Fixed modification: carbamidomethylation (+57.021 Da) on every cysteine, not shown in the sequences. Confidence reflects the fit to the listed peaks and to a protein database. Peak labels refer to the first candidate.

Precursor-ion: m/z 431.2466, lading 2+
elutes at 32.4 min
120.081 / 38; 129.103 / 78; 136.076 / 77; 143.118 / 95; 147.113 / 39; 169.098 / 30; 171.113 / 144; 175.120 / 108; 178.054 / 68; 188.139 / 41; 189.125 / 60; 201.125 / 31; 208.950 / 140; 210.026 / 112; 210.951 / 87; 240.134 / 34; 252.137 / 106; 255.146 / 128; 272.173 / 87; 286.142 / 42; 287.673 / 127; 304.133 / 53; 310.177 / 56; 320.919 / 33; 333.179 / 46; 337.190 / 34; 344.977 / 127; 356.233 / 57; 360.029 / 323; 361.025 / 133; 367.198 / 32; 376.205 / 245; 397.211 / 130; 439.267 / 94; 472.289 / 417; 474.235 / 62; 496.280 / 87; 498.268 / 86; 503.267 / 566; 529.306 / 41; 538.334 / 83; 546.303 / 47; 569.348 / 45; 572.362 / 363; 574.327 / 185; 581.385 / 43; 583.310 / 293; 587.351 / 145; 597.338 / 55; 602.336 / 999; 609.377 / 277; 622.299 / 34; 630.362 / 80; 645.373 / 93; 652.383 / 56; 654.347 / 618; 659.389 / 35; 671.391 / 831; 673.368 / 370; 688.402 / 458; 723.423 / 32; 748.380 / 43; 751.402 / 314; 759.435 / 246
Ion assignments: y(2) (189.125); b(4) (356.233); b(5) (503.267); b(5)^2+ (252.137); b(6) (602.336); b(7) (673.368); b(7)^2+ (337.190); y(2)-H2O (171.113); b(5)-CH4SO (439.267); b(6)-CH4SO (538.334); b(7)-CH4SO (609.377); internal-VGM[+15.9949] (304.133)
First choice: KAVGM[+15.9949]VAIG
Confidence in the match: very strong, 98%
Modifications: oxidation on M5; Error: -0.4 ppm; Intensity explained: 28%; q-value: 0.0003; Protein: Glycoside hydrolase (CHLRE_03g171050v5, A0A2K3DX29); Protein positions: 500-508; Organism: Chlamydomonas reinhardtii; Neutral mass: 860.479 Da; Order not fixed by the main ion series: K1-G4, I8-G9

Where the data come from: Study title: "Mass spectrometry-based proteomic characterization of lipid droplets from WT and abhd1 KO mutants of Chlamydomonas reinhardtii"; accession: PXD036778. The material is from Chlamydomonas reinhardtii. Sample details: material: isolated lipid droplets; treatment: nitrogen starvation; genotype: abhd1-1 knockout. Digest: trypsin. Mass spectrometer used: Q Exactive HF.